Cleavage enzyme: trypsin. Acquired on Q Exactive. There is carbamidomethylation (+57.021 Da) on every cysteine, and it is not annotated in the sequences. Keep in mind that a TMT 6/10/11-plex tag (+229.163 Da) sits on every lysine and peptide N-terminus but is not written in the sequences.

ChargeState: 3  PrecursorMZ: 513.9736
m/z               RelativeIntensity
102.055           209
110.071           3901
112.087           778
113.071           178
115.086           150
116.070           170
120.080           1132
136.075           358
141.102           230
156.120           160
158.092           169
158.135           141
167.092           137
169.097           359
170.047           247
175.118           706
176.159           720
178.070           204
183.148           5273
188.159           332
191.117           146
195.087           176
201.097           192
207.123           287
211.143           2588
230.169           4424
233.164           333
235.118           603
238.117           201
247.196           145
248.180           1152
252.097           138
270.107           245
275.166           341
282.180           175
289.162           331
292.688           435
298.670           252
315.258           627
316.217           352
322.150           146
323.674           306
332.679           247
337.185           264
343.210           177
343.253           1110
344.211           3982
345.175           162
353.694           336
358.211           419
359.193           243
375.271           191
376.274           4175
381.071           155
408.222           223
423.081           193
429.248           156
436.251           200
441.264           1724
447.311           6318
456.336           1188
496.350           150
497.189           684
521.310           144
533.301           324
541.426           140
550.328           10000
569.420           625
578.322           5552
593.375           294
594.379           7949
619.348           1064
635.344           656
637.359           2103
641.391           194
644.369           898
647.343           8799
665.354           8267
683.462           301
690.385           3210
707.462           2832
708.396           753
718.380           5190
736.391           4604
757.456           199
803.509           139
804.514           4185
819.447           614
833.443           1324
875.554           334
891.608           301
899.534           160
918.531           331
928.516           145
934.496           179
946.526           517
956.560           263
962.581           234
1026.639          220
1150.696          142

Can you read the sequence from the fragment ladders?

The neutral mass is 1538.899 Da for the 3+ precursor at m/z 513.9736.

y series, C-terminal end first, starting from the mass of water plus a proton (19.018):
y1 376.274: +357.256 = K(+229.16)
y2 447.311: +71.037 = A
y3 594.379: +147.068 = F
y4 707.462: +113.083 = L/I
y5 804.514: +97.052 = P
y6 875.554: +71.040 = A
y7 962.581: +87.027 = S
What is left from the last y ion to MH+: 577.33 = a gap (residues unknown)

b fragments, read from the N-terminus, starting with one proton (1.007):
b1 344.211: +343.204 = N with the terminal +229.16
b2 441.264: +97.053 = P
b3 578.322: +137.058 = H
b4 665.354: +87.032 = S
b5 736.391: +71.037 = A
b6 833.443: +97.052 = P
b7 946.526: +113.083 = L/I
Spacing between the final b ion and MH+ minus water: 575.37 = a gap (residues unknown)

The peptide matched here is NPHSAPLFAK; its mass is calculated as 1538.897 Da. Caveat: nothing in these steps tells L from I.

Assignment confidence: 0.99
Peak annotations: 550.33 is y8 2+ | 647.34 is b4-H2O | 665.35 is b4 | 594.38 is y3 | 447.31 is y2 | 578.32 is b3 | 183.15 is int(PL-CO) | 718.38 is b5-H2O | 736.39 is b5 | 230.17 is intact tag | 804.51 is y5 | 376.27 is y1 | 344.21 is b1 | 110.07 is imm(H) | 707.46 is y4 | 211.14 is int(PL) | 637.36 is a4 | 441.26 is b2 | 833.44 is b6 | 120.08 is imm(F) | 708.40 is a5 | 235.12 is int(PH) | 946.53 is b7 | 358.21 is int(PLF) | 169.10 is int(AP) | 316.22 is a1 | 875.55 is y6 | 918.53 is a7 | 207.12 is int(PH-CO) | 962.58 is y7 | 141.10 is int(AP-CO) | 408.22 is b6-H2O 2+ | 282.18 is int(APL) | 429.25 is int(APLF) | 322.15 is int(PHS) | 928.52 is b7-H2O